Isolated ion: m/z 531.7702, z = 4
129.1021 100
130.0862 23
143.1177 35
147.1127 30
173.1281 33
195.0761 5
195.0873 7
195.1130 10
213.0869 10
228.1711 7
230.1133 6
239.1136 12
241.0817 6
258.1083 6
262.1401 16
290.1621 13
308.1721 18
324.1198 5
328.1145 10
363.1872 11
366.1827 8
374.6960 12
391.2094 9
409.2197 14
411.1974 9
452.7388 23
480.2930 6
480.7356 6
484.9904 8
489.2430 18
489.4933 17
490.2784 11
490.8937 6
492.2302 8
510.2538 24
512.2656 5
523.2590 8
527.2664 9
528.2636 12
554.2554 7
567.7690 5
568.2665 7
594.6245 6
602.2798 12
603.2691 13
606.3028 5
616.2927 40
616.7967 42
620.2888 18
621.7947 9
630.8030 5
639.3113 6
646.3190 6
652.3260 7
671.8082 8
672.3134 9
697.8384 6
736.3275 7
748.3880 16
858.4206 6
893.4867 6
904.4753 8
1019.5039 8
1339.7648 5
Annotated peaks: y1 +K 147.1127, y2 +D 262.1401, y3 +T 363.1872, y4 +E 492.2302, y5 +Q 620.2888, y6 +K 748.3880, y6^2 374.6960, y8 +GV 904.4753, y8^2 452.7388, y9 +D 1019.5039, y9^2 510.2538, y10^2 +D 567.7690, y11^2 +P 616.2927, y11^3 411.1974, y15^2 858.4206, y16^3 +T 606.3028, y17^4 +H 489.2430, b3 +GLH 308.1721, b4 +T 409.2197, b8 893.4867, b12^2 639.3113, y1-H2O 129.1021, y1-NH3 130.0862, y5-H2O 602.2798, y5-NH3 603.2691, y6-NH3^2 366.1827, y12-H2O^2 671.8082, y13-NH3^2 736.3275, b3-H2O 290.1621, b4-H2O 391.2094, b5-H2O 490.2784, b12-NH3^2 630.8030, a2 143.1177, precursor-H2O^4 527.2664, int(PD) 213.0869, int(VK) 228.1711, int(QE-CO) 230.1133, int(HT) 239.1136, int(QE) 258.1083, int(PDD) 328.1145, y17^4 iso1 489.4933, y10^2 iso1 568.2665, y11^2 iso1 616.7967, y12-H2O^2 iso1 672.3134
Proposed peptide: GLHTVKQEPDDGVKQETDK (very high, 99%)
PTMs: none | Error: +1.0 ppm | Matched intensity: 81% | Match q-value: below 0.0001 | Stretches of unproven order: G1-L2, V5-E8

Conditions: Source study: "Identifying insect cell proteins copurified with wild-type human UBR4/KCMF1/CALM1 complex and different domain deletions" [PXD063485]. The sample is from Trichoplusia ni. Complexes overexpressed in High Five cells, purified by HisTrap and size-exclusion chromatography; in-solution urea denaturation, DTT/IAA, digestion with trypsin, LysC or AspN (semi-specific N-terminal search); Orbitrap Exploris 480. The digestion used trypsin. The spectra come from Orbitrap Exploris 480, and fragmentation was by HCD.